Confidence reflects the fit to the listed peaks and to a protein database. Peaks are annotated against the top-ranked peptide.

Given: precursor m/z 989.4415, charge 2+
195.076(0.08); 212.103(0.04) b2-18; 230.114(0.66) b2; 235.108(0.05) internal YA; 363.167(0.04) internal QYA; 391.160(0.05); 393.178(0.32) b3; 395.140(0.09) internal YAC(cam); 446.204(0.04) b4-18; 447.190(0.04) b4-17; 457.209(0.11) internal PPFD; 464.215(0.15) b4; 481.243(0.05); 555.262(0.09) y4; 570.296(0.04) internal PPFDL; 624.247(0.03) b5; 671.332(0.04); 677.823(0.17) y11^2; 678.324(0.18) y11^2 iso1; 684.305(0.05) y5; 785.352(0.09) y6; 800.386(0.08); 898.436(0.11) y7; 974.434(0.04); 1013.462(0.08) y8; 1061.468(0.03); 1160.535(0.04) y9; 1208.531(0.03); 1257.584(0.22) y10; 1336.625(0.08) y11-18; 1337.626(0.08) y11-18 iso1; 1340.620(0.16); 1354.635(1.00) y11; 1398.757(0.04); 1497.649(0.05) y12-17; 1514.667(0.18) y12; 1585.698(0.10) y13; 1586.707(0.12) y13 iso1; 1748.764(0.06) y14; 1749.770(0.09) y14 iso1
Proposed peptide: TQYAC(cam)PPFDLTEC(pam)SFK, probability 70%
Observed mass: 1976.868 Da

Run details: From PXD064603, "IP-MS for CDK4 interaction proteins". Organism(s): Homo sapiens. Recorded for this sample: strain: HEK-293T; material: cells; genotype: Flag-CDK4 overexpression; treatment: anti-Flag immunoprecipitation; time: 48 h after transfection; extract: Flag M2-agarose pull-down, SDS-PAGE. The protein sample was treated with trypsin for digestion. Instrument: Orbitrap Fusion Lumos (fragmentation by HCD).